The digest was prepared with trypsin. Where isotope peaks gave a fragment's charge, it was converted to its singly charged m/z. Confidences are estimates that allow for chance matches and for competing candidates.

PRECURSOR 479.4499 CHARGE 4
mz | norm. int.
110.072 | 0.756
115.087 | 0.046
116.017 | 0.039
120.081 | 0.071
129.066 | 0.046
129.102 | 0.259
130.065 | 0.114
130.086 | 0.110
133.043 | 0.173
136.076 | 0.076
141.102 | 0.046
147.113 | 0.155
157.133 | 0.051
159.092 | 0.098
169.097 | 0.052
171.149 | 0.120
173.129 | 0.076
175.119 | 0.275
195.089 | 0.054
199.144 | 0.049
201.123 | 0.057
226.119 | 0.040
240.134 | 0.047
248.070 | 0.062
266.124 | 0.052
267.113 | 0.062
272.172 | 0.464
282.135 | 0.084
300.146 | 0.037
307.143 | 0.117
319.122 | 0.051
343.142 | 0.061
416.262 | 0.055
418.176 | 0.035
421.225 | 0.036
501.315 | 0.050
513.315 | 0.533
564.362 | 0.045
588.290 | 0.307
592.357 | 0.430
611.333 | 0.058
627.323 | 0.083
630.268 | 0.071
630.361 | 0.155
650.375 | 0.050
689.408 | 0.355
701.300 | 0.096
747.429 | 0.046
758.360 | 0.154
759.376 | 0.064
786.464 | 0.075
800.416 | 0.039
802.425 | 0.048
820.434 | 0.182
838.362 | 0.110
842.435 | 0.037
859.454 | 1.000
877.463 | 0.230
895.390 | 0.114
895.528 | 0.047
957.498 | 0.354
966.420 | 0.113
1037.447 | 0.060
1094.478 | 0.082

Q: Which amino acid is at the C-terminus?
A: Residue: lysine (K).

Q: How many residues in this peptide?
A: 17 residues.

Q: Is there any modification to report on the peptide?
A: Yes, as follows: carbamidomethylation on C3, carbamidomethylation on C6 and carbamidomethylation on C16.

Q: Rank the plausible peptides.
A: LSC[Carbamidomethyl]WNC[Carbamidomethyl]GAAGHAGHEC[Carbamidomethyl]K
Confidence: very high, 99%

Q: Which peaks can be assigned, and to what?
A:
- 110.072: imm. H
- 129.102: y1-H2O
- 130.086: y1-NH3
- 133.043: imm. C(cam)
- 147.113: y1
- 159.092: imm. W
- 173.129: a2
- 201.123: b2
- 266.124: int AGH
- 307.143: y2
- 343.142: b3-H2O
- 418.176: y3-H2O
- 630.268: y5
- 701.300: y6
- 838.362: y7
- 895.390: y8
- 966.420: y9
- 1094.478: y11

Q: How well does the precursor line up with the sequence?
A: m/z (calc) = 479.4503; error = -0.8 ppm.

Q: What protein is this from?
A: Uncharacterized protein LOC118273194 isoform X1 (LOC118273194, A0A9R0DA62, Spodoptera frugiperda), residues 504 to 520; the same sequence is also encoded elsewhere (other genes: 1).